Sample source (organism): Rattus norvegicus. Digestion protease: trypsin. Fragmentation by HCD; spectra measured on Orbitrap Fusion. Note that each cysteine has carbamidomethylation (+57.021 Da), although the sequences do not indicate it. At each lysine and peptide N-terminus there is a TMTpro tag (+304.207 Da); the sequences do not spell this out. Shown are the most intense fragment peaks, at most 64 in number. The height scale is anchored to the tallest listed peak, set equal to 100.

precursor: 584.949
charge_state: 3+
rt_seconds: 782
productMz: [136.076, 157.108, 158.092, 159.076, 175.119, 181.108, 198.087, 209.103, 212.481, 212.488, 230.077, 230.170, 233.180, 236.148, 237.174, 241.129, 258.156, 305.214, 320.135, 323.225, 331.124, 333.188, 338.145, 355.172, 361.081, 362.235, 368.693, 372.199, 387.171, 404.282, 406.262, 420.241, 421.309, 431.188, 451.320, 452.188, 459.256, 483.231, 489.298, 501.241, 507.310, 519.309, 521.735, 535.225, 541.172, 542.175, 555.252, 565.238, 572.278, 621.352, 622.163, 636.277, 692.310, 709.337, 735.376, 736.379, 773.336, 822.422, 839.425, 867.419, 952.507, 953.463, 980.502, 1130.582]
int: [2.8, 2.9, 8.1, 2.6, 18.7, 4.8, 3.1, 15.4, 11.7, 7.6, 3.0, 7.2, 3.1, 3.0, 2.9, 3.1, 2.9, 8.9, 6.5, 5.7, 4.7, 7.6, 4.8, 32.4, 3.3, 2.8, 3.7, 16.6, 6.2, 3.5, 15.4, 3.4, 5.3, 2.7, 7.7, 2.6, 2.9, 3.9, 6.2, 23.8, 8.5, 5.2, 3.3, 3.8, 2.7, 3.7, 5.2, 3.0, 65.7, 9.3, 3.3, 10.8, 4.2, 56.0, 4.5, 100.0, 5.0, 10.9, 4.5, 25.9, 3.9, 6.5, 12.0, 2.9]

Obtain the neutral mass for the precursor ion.
1751.825 Da. Working: subtract the proton mass 1.00728 from the m/z, then multiply by 3.

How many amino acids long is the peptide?
The peptide has 12 residues.

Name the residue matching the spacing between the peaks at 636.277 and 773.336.
The gap is 137.059, which matches histidine (H), residue mass 137.059.

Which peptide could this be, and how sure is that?
TTNDMIHAENM(ox)R - 0.99

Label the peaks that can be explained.
m/z 157.11: y1-H2O
m/z 158.09: y1-NH3
m/z 175.12: y1
m/z 258.16: y2-CH4SO
m/z 305.21: cleaved tag
m/z 320.14: int HAE-H2O
m/z 331.12: int TND
m/z 338.15: int HAE
m/z 355.17: y6-CH4SO++
m/z 372.20: y3-CH4SO
m/z 387.17: y6++
m/z 406.26: b1
m/z 452.19: int HAEN
m/z 489.30: b2-H2O
m/z 501.24: y4-CH4SO
m/z 507.31: b2
m/z 565.24: y4
m/z 572.28: y5-CH4SO
m/z 621.35: b3
m/z 636.28: y5
m/z 709.34: y6-CH4SO
m/z 736.38: b4
m/z 773.34: y6
m/z 822.42: y7-CH4SO
m/z 839.43: a5
m/z 867.42: b5
m/z 952.51: a6
m/z 953.46: y8-CH4SO
m/z 980.50: b6

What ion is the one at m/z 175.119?
The ion observed at m/z 175.119 is y1. It represents the last residue (R), charge 1+.

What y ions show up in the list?
y1, y4, y5 and y6.

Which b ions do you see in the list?
b1, b2, b3, b4, b5 and b6.